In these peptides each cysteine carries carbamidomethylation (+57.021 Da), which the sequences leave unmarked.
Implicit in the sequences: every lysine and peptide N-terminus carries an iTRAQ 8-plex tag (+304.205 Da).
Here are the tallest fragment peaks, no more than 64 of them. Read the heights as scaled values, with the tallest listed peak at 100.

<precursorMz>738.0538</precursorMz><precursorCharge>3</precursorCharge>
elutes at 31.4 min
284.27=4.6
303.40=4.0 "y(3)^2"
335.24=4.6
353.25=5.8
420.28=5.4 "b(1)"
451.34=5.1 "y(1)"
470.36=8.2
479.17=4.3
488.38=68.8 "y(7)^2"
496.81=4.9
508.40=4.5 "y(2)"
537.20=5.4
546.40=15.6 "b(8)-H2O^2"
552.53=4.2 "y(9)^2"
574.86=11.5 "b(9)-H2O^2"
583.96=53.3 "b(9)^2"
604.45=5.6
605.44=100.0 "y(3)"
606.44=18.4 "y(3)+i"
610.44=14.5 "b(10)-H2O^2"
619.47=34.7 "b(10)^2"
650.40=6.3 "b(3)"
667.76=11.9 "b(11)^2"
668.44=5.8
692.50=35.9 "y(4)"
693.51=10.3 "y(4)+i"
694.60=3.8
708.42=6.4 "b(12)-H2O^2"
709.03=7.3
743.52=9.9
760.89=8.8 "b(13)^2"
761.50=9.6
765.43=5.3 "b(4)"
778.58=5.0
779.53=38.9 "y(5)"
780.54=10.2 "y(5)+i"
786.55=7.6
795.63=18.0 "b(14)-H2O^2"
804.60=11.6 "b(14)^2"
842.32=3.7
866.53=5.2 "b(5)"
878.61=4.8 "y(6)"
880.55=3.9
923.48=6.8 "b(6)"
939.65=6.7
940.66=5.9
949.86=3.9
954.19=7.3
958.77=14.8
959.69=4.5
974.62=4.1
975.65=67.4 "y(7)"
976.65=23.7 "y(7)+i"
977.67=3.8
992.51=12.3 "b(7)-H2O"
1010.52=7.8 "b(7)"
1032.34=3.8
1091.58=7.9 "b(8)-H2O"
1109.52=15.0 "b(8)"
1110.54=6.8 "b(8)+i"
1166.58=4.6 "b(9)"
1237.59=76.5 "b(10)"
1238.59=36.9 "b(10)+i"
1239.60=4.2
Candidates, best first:
1) DTEDTGSVGAPVSSPGK (confidence 0.99)
Elemental formula: C79[13C]14H154N24[15N]2O35
Monoisotopic mass: 2211.1480 Da
Mass error: -3.8 ppm
Protein match: Solute carrier family 52, riboflavin transporter, member 3 (Slc52a3, Q4FZU9)
Residues: 263-279

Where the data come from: Source organism: Rattus rattus. Sample conditions: material: INS-1E insulinoma cells; strain: INS-1E. enzyme=trypsin. Instrument and fragmentation method: LTQ Orbitrap Velos, CID. MS2 resolution: low (0.5 m/z tolerance).